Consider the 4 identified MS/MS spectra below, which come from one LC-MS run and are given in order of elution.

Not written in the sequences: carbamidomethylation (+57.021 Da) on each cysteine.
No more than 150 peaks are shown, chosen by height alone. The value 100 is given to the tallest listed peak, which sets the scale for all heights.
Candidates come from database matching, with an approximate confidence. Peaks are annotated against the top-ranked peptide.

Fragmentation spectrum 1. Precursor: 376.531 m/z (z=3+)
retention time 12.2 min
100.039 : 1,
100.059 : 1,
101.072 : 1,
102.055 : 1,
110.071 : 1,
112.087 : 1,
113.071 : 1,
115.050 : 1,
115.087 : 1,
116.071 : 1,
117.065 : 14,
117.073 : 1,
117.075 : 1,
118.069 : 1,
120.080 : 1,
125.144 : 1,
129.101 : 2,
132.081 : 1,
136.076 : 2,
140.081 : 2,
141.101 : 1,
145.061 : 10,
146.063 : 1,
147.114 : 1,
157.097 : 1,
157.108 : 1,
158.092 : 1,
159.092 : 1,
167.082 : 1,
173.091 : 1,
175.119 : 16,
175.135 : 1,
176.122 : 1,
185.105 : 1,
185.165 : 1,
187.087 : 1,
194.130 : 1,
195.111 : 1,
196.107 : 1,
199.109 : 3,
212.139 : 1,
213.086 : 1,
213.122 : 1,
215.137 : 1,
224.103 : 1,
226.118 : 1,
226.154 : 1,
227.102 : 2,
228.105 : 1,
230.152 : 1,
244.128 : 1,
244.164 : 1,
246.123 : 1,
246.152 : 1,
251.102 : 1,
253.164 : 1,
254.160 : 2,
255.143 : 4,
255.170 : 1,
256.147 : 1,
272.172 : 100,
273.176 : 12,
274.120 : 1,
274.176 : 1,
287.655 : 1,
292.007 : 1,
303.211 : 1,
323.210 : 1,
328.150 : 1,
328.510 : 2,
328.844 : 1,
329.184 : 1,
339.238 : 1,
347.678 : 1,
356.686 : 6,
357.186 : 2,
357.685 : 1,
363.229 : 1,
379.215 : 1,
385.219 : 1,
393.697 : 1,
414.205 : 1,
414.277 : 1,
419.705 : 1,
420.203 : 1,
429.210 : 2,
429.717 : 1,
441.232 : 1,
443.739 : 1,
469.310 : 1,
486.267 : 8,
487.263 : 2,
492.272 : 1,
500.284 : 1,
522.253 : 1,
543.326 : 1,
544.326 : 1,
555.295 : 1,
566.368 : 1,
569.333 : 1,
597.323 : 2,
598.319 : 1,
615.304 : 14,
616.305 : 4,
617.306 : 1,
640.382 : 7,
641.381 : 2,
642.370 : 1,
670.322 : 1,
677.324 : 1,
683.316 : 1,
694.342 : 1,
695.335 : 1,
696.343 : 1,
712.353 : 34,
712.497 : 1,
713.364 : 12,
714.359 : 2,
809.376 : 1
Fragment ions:
ion	m/z
y1	175.119
y2	272.172
y6++	379.215
y7++	443.739
y8++	492.272
b2	145.061
y1-H2O	157.108
y1-NH3	158.092
y2-H2O	254.160
y2-NH3	255.143
b3-H2O	224.103
b8-H2O++	419.705
a2	117.065
internal PE-CO	199.109
internal DP	213.086
internal TL	215.137
internal PE	227.102
internal PET	328.150
internal LRD	385.219
internal PETL	441.232
internal TLRD	486.267
internal ETLR	500.284
immonium E	102.055
immonium R-NH3	112.087
a2 iso1	118.069
b2 iso1	146.063
y1 iso1	176.122
internal PE iso1	228.105
y2-NH3 iso1	256.147
y2 iso1	273.176
y2 iso2	274.176
b8-H2O++ iso1	420.203
Candidates, best first:
1. GSPETLRDPR | 0.90
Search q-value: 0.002 | Stretches of unproven order: G1-S2, T5-D8

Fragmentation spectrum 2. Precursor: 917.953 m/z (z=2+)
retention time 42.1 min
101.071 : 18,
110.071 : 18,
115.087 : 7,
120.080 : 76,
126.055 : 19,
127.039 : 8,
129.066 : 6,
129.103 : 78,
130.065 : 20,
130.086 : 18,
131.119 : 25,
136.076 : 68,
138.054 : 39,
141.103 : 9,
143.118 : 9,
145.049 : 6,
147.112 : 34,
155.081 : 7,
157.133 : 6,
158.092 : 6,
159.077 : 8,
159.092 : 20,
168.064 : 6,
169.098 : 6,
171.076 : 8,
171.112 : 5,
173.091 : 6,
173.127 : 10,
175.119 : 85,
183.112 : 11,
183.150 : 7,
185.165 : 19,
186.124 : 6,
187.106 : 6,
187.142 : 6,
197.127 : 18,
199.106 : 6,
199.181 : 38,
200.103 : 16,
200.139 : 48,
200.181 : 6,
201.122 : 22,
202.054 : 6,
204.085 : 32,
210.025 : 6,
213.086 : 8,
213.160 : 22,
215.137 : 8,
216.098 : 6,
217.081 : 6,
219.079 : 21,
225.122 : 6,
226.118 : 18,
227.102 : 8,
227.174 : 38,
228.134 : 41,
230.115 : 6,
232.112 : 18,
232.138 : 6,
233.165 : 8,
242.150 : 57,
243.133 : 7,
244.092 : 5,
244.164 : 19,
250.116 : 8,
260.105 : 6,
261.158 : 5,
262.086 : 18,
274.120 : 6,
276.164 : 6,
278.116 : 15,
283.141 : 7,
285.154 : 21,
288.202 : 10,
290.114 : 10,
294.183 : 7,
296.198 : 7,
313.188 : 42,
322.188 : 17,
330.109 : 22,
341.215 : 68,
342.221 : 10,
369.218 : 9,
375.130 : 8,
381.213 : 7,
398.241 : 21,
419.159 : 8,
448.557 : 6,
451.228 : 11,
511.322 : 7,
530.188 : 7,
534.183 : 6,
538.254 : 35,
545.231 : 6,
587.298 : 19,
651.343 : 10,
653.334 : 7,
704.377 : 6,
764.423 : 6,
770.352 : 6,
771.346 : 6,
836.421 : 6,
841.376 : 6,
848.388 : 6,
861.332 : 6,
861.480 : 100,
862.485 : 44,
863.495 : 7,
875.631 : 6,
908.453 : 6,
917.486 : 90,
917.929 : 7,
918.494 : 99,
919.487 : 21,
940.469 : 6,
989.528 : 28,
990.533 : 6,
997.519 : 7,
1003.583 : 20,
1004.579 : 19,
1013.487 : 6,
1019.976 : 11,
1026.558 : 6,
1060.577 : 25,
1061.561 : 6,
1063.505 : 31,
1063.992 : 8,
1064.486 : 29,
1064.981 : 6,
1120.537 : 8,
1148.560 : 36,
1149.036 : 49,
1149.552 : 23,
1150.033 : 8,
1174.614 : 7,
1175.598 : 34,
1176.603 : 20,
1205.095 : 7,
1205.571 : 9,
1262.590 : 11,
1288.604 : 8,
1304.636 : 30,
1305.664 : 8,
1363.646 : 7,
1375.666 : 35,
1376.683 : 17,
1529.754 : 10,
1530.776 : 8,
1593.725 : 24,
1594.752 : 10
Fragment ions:
ion	m/z
y1	175.119
y2	322.188
y3	451.228
y4	538.254
y5	651.343
y6	764.423
y7	861.480
y8	989.528
y9	1060.577
y10	1175.598
y11	1304.636
y12	1375.666
y14	1593.725
b2	242.150
b3	313.188
y1-NH3	158.092
y14-CH4SO	1529.754
b2-NH3	225.122
internal AM(ox)A	290.114
internal AM(ox)AE	419.159
immonium Q	101.071
immonium F	120.080
y7 iso1	862.485
y7 iso2	863.495
y8 iso1	990.533
y10 iso1	1176.603
Candidates, best first:
1. IQAM(ox)AEDAQPLLSEFR | 0.99
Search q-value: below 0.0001 | From protein: Protein TRIGALACTOSYLDIACYLGLYCEROL 2, chloroplastic (TGD2, Q9LTR2) | Stretches of unproven order: I1-Q2

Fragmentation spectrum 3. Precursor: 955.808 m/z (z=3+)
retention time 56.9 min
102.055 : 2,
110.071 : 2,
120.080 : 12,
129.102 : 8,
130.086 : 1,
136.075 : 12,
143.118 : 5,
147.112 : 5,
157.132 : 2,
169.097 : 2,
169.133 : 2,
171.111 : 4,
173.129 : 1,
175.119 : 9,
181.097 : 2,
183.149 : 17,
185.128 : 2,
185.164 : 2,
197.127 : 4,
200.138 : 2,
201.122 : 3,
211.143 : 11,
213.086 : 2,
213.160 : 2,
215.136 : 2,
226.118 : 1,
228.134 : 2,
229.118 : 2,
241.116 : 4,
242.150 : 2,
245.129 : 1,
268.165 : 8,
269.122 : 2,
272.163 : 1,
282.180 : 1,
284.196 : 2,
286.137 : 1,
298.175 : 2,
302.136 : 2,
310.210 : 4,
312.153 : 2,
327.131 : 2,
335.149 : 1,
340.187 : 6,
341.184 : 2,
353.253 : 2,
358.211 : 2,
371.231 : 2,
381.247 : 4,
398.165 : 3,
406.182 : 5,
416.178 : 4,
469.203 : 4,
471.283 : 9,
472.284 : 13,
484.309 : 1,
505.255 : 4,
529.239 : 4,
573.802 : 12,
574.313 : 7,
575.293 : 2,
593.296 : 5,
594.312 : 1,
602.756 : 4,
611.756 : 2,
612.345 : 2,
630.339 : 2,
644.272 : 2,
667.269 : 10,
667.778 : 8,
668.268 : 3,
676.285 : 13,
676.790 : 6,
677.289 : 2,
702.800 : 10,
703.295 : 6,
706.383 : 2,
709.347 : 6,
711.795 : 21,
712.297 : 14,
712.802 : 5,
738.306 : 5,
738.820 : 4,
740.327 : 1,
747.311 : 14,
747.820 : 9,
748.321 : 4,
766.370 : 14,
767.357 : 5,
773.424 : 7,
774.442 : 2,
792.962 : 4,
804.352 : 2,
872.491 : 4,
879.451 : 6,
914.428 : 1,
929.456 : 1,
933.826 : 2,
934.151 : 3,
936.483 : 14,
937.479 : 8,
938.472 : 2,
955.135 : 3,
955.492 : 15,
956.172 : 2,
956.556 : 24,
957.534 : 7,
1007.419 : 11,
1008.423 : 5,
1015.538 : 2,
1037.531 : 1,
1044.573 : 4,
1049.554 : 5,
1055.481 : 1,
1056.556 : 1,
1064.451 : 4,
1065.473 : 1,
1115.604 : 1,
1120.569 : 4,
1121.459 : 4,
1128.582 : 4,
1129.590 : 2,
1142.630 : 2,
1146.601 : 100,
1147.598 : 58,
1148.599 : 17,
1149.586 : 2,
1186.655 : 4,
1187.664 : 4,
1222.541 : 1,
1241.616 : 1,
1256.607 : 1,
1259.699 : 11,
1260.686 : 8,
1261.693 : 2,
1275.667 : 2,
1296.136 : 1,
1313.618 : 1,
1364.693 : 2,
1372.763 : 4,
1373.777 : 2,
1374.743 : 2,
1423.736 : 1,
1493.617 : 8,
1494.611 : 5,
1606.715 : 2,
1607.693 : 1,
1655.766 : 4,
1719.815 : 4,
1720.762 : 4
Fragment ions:
ion	m/z
y1	175.119
y2	335.149
y3	406.182
y4	505.255
y6	709.347
y7	766.370
y8	879.451
y9	936.483
y10	1049.554
y11	1146.601
y11++	573.802
y12	1259.699
y12++	630.339
y13	1372.763
b5	529.239
b6	676.285
b9	1007.419
b10	1064.451
b11	1121.459
b12++	611.756
b14++	711.795
b15	1493.617
b15++	747.311
b16	1606.715
b17	1719.815
b12-H2O++	602.756
b13-H2O++	667.269
b14-H2O++	702.800
b15-H2O++	738.306
b15-NH3++	738.820
internal IG-CO	143.118
internal IA-CO	157.132
internal IG	171.111
internal IP-CO	183.149
internal IA	185.128
internal IP	211.143
internal GLG	228.134
internal IAG	242.150
internal PIG	268.165
internal IGL	284.196
internal TEA	302.136
internal IPIG	381.247
immonium E	102.055
immonium F	120.080
b6 iso1	677.289
b14++ iso1	712.297
b14++ iso2	712.802
y9 iso1	937.479
b9 iso1	1008.423
y11 iso1	1147.598
y11 iso2	1148.599
y13 iso1	1373.777
b15 iso1	1494.611
Candidates, best first:
1. RGEADM(ox)M(ox)IAGGTEAAIIPIGLGGFVACR | 0.99
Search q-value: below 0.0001 | Stretches of unproven order: R1-D5, M7-A9, E13-A14, G23-F24

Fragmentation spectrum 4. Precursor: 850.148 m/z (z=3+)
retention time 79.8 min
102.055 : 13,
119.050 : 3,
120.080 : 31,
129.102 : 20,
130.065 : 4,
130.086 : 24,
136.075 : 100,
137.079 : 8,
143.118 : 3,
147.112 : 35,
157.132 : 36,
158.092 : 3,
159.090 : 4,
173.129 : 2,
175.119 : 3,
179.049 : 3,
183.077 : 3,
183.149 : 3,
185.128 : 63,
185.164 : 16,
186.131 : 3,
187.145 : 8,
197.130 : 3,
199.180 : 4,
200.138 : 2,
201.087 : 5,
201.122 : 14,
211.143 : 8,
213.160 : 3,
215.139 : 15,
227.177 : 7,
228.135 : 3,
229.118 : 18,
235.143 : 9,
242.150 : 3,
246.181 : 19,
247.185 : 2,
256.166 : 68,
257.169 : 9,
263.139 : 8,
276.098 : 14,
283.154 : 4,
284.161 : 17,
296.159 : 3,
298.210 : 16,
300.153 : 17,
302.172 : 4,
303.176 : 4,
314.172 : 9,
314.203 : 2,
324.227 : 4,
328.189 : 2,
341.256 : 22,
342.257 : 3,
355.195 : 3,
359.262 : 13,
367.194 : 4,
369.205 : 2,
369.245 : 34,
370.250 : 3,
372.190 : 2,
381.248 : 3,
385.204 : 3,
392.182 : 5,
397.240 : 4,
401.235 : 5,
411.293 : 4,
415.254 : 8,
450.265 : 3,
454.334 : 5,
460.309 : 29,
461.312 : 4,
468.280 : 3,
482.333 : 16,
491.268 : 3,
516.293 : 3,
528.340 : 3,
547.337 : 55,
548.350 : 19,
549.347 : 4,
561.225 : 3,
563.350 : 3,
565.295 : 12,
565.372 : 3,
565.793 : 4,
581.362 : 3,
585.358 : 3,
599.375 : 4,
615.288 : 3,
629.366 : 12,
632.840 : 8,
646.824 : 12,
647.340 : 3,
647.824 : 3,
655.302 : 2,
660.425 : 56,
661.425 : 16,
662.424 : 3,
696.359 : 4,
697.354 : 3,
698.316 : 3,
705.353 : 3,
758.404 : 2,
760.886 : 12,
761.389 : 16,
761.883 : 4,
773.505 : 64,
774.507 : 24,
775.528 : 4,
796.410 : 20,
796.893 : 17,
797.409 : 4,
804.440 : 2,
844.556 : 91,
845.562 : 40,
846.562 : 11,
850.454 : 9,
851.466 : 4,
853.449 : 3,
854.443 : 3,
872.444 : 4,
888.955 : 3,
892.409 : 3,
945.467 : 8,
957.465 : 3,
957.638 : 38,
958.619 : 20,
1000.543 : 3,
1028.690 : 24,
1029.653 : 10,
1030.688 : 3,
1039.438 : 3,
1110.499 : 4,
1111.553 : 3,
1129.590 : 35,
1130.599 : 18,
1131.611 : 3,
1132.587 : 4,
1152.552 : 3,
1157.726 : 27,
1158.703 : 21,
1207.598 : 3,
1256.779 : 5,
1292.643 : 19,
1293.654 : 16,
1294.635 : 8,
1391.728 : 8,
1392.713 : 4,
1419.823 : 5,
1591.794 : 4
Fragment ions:
ion	m/z
y1	147.112
y2	246.181
y3	359.262
y4	460.309
y5	547.337
y6	660.425
y7	773.505
y8	844.556
y9	957.638
y10	1028.690
y11	1157.726
y12	1256.779
y13	1419.823
b2	185.128
b3	256.166
b4	369.245
b5	482.333
b6	629.366
b7	758.404
b8	872.444
b9	1000.543
b10	1129.590
b10++	565.295
b11	1292.643
b11++	646.824
b12	1391.728
b12++	696.359
b13++	760.886
b14	1591.794
b14++	796.410
y1-H2O	129.102
y1-NH3	130.086
y3-H2O	341.256
b6-CH4SO	565.372
b8-H2O	854.443
a2	157.132
a5	454.334
internal LS-CO	173.129
internal EA-H2O	183.077
internal LV-CO	185.164
internal TL-CO	187.145
internal EA	201.087
internal LS	201.122
internal LV	213.160
internal TL	215.139
internal VE	229.118
internal YV-CO	235.143
internal YV	263.139
internal LST-H2O	284.161
internal EAL-H2O	296.159
internal ALL	298.210
internal VEA	300.153
internal LST	302.172
internal EAL	314.172
internal LLS	314.203
internal EALA	385.204
internal EYV	392.182
internal STLV	401.235
internal LALL	411.293
internal LLST	415.254
immonium E	102.055
immonium Y	136.075
immonium Y iso1	137.079
b2 iso1	186.131
y2 iso1	247.185
b3 iso1	257.169
y3-H2O iso1	342.257
b4 iso1	370.250
y4 iso1	461.312
b10++ iso1	565.793
y6 iso1	661.425
y6 iso2	662.424
b13++ iso1	761.389
y7 iso1	774.507
y8 iso1	845.562
y8 iso2	846.562
b10 iso1	1130.599
b10 iso2	1131.611
b11 iso1	1293.654
Candidates, best first:
1. LAALLM(ox)ENKEYVEALALLSTLVK | 0.99
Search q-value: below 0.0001 | Stretches of unproven order: L1-A2

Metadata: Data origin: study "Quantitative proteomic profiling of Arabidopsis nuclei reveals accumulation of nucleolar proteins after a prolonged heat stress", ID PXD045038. Taxon: Arabidopsis thaliana. Percoll-gradient nuclei isolation from seedlings; nuclear proteins stacked in SDS-PAGE gel, in-gel trypsin digestion; nanoAcquity nanoLC coupled to Q Exactive Plus, data-dependent acquisition, label-free XIC quantification (Proline). Recorded for this sample: strain: Col-0; material: seedling nuclei; time: 15-day-old seedlings; medium: MS medium with 1% sucrose; extract: nuclear protein extract. The peptides come from proteins digested with trypsin. These spectra were measured on Q Exactive Plus.